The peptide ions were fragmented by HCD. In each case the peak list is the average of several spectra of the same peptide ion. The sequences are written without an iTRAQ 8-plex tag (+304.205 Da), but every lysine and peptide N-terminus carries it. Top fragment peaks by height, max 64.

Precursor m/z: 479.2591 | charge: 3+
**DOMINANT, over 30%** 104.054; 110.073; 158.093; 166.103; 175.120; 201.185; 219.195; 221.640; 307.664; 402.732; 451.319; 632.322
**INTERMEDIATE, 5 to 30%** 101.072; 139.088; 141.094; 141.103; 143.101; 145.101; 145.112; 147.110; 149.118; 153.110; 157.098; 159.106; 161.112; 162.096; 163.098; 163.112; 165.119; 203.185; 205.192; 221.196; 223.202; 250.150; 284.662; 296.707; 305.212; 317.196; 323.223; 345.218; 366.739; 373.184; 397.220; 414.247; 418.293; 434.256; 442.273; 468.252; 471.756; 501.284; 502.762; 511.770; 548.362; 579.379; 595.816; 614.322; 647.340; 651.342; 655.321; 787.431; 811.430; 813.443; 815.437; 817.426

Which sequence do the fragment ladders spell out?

In neutral form, the 3+ precursor at m/z 479.2591 has a mass of 1434.755 Da.

y series from the C-terminal end, starting value H2O + H+ (19.018):
y1 175.120: +156.102 = R
y3 317.196: +142.076 = a gap consistent with A + A
y4 414.247: +97.051 = P
y5 501.284: +87.037 = S
y6 632.322: +131.038 = M
Interval from the last y ion to the full peptide (MH+): 803.44 = a gap, not read here

Reading, N- to C-terminus: [803.44]MSP[142.076]R (unresolved stretches are given as masses).

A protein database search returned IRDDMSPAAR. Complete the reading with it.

- [+304.2054]-IRDD: calculated 803.444, observed 803.44
- AA: calculated 142.074, observed 142.076
The peptide's calculated mass is 1434.756 Da.

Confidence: 99%
Peak labels: 104.054 (immonium M) | 158.093 (y1-NH3) | 175.120 (y1) | 305.212 (intact tag) | 307.664 (y6-H2O^2) | 317.196 (y3) | 345.218 (b3^2) | 397.220 (y4-NH3) | 402.732 (b4^2) | 414.247 (y4) | 468.252 (b5^2) | 501.284 (y5) | 502.762 (b6-H2O^2) | 511.770 (b6^2) | 595.816 (b8^2) | 632.322 (y6) | 787.431 (b4-NH3)